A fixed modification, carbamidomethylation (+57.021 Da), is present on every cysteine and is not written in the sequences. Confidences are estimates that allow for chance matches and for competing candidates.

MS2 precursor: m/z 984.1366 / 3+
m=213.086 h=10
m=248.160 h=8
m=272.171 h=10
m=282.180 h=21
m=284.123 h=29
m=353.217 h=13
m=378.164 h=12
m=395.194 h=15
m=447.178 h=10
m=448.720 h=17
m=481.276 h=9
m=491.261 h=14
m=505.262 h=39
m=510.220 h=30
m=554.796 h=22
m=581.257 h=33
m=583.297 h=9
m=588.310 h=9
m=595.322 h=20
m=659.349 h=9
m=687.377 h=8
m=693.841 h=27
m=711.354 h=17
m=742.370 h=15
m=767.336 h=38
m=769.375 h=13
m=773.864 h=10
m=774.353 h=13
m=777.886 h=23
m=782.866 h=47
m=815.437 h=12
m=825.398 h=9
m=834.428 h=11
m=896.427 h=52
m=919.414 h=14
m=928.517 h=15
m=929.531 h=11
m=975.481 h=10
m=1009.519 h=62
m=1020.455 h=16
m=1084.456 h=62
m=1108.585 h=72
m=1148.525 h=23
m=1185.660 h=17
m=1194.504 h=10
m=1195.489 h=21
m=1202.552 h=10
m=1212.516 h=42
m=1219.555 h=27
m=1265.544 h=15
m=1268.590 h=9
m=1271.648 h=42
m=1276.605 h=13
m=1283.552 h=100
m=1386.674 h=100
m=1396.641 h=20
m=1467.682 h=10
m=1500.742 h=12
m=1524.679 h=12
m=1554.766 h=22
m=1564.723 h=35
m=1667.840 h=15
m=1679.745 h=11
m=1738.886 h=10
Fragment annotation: y_2+ at 248.160, y_3+ at 395.194, y_4+ at 510.220, y_5+ at 581.257, y_6+ at 767.336, y_9+ at 1084.456, y_10+ at 1212.516, y_11+ at 1283.552, y_12+ at 1396.641, y_13+ at 1467.682, y_14+ at 1564.723, y_14++ at 782.866, y_15+ at 1679.745, b_6+ at 583.297, b_7+ at 711.354, b_9+ at 896.427, b_9++ at 448.720, b_10+ at 1009.519, b_10++ at 505.262, b_11+ at 1108.585, b_11++ at 554.796, b_12+ at 1271.648, b_13+ at 1386.674, b_13++ at 693.841, b_14++ at 742.370, b_15+ at 1554.766, b_15++ at 777.886, b_16+ at 1667.840, b_16++ at 834.428, b_17+ at 1738.886, y_3-NH3+ at 378.164, y_8-CH4SO+ at 919.414, y_9-CH4SO+ at 1020.455, y_10-H2O+ at 1194.504, y_10-NH3+ at 1195.489, y_11-CH4SO+ at 1219.555, y_11-H2O+ at 1265.544, y_14-H2O++ at 773.864, y_14-NH3++ at 774.353, b_15-NH3++ at 769.375, int(DP) at 213.086, int(PAI) at 282.180, int(DPA) at 284.123, int(PAIA) at 353.217, int(PAIAQ) at 481.276
ID: ALGGHFQGQLVYDPAIAQTSEWADM(+15.99)TK
Match confidence: near certain, 99%
Close rivals: -
Modifications: oxidation on M25; Molecular formula: C131H196N34O42S; Mass error: -3.0 ppm; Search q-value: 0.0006; Stretches of unproven order: A1-F6, G8-Q9, T19-E21, T26-K27

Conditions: Sample conditions: organism: Synechococcus; treatment: cyanophage infection. The digest was prepared with trypsin. Fragmentation was carried out by HCD, with Q Exactive as the instrument.